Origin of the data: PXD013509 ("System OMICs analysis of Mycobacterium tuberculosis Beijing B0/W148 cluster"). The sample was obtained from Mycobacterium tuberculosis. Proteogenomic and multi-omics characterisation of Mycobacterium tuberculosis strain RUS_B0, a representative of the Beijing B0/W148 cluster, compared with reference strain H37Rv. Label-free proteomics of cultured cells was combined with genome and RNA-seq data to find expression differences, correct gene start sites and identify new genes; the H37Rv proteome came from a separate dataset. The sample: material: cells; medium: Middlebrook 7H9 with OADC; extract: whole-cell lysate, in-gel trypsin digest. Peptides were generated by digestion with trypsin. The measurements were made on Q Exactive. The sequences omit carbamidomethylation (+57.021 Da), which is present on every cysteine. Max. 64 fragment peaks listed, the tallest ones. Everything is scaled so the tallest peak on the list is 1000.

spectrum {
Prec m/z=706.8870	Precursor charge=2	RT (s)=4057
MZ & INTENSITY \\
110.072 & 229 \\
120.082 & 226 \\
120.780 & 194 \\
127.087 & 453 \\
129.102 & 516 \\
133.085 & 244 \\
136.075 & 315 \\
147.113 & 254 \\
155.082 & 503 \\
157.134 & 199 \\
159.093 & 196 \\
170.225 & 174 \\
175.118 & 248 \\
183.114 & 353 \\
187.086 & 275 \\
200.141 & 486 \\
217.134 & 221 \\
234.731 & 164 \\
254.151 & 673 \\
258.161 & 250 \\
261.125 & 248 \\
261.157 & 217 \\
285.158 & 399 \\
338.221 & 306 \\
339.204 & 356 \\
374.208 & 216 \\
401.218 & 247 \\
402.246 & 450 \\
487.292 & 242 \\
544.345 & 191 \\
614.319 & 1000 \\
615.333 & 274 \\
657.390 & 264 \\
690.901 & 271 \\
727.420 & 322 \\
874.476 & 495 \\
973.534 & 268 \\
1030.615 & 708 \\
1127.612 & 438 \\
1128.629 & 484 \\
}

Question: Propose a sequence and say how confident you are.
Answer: VWPGVFLPDGGIR
Estimated confidence: confident, 99%
Other possibilities: none in contention

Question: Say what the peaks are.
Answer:
  120.082 Imm-F
  159.093 Imm-W
  175.118 y1
  254.151 int(PGV)
  258.161 a2
  401.218 int(PGVF)
  402.246 y4
  614.319 y6
  727.420 y7
  874.476 y8
  973.534 y9
  1127.612 y11

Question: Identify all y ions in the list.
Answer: y1, y4, y6, y7, y8, y9 and y11.

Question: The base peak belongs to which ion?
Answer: m/z: 614.319 | Ion: y6 | Description: the last 6 residues (PDGGIR), charge 1+